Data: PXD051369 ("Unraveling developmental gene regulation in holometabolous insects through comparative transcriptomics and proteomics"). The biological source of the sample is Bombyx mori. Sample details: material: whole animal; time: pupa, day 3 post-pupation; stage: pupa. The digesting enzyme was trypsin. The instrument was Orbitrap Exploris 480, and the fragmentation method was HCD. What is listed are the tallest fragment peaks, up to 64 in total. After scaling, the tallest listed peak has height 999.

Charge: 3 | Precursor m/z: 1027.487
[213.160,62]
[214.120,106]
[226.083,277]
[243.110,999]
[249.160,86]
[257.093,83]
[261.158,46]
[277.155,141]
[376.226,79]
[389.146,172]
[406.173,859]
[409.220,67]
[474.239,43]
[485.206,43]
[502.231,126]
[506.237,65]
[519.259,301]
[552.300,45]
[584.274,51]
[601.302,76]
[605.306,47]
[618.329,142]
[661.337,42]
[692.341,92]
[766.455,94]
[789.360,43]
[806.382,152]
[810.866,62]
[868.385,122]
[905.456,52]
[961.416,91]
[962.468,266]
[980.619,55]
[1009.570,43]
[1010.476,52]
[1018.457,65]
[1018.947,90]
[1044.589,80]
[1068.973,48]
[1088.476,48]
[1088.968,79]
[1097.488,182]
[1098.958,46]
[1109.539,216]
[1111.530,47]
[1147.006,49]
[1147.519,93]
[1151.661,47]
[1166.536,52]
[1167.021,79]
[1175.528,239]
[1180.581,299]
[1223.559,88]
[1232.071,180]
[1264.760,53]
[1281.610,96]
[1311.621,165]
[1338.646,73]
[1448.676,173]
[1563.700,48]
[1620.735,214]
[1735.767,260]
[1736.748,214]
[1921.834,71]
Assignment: NQYLVLGVGTNWN(-17.03)GDHMAFGVNSVDSFR 20%; or NQYLVLGVGTNWNGDHMAFGVN(-17.03)SVDSFR 15%
These differ only in where the modification sits.
Peak labels for the leading candidate: 409.220 [y3 +SFR] | 1735.767 [y16] | 868.385 [y16++] | 1921.834 [y17 +W] | 961.416 [y17++] | 1018.457 [y18++ +N] | 1068.973 [y19++ +T] | 1097.488 [y20++ +G] | 1147.006 [y21++ +V] | 1175.528 [y22++ +G] | 1232.071 [y23++ +L] | 1281.610 [y24++ +V] | 243.110 [b2 +NQ] | 406.173 [b3 +Y] | 519.259 [b4 +L] | 618.329 [b5 +V] | 506.237 [y4-H2O] | 605.306 [y5-H2O] | 692.341 [y6-H2O] | 806.382 [y7-H2O] | 905.456 [y8-H2O] | 962.468 [y9-H2O] | 1109.539 [y10-H2O] | 1180.581 [y11-H2O] | 1311.621 [y12-H2O] | 1448.676 [y13-H2O] | 1563.700 [y14-H2O] | 1620.735 [y15-H2O] | 810.866 [y15-H2O++] | 1088.476 [y20-H2O++] | 1088.968 [y20-NH3++] | 1166.536 [y22-H2O++] | 1167.021 [y22-NH3++] | 1223.559 [y23-NH3++] | 226.083 [b2-NH3] | 389.146 [b3-NH3] | 502.231 [b4-NH3] | 601.302 [b5-NH3] | 213.160 [int LV] | 214.120 [int VN] | 249.160 [int YL-CO] | 277.155 [int YL] | 376.226 [int YLV]